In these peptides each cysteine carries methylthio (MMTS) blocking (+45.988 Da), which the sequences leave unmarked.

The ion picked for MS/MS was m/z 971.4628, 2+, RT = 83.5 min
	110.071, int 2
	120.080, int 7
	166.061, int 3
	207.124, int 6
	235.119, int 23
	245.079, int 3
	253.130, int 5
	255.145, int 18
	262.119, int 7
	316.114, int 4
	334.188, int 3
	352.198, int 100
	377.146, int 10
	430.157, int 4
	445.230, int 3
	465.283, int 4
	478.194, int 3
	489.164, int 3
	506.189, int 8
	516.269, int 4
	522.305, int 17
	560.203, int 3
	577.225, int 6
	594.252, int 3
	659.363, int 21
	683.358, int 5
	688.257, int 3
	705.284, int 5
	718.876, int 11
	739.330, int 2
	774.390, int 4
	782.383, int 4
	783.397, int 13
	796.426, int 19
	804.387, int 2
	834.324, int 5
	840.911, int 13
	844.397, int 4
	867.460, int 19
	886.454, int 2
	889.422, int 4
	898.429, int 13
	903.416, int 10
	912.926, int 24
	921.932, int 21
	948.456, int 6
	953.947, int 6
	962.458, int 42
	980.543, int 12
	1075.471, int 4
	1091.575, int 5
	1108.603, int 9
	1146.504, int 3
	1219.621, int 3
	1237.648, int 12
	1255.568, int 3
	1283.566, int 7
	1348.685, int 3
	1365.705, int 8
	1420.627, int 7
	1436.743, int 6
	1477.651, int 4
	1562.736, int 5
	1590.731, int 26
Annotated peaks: 255.145 y2, 352.198 y3, 465.283 y4, 522.305 y5, 659.363 y6, 796.426 y7, 867.460 y8, 980.543 y9, 1108.603 y10, 1237.648 y11, 1365.705 y12, 683.358 y12++, 1436.743 y13, 718.876 y13++, 783.397 y14++, 840.911 y15++, 262.119 b2, 377.146 b3, 506.189 b4, 577.225 b5, 705.284 b6, 834.324 b7, 1075.471 b9, 1146.504 b10, 1283.566 b11, 1420.627 b12, 1477.651 b13, 739.330 b13++, 1590.731 b14, 844.397 b15++, 912.926 b16++, 334.188 y3-H2O, 1091.575 y10-NH3, 1348.685 y12-NH3, 774.390 y14-H2O++, 889.422 y16-NH3++, 489.164 b4-NH3, 560.203 b5-NH3, 688.257 b6-NH3, 478.194 a4, 1255.568 a11, 1562.736 a14, 962.458 parent-H2O++, 207.124 int PH-CO, 235.119 int PH, 245.079 int DE, 316.114 int DEA, 430.157 int NDEA, 445.230 int HHGL, 110.071 imm. H, 120.080 imm. F
Peptide: FNDEAQQ(+0.98)QLAHHGLPHV, 99%
PTMs: deamidation on Q7; Bond coverage: 15 of 16; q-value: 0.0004; Observed mass: 1940.911 Da; Order taken from the database: F1-N2

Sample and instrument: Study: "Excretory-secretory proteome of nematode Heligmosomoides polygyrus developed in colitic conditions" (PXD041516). Sample: Heligmosomoides polygyrus bakeri. Sample details: material: excretory-secretory products; time: L4 stage (6 days post infection). Peptides were produced with trypsin as the protease. The instrument was LTQ Orbitrap Elite.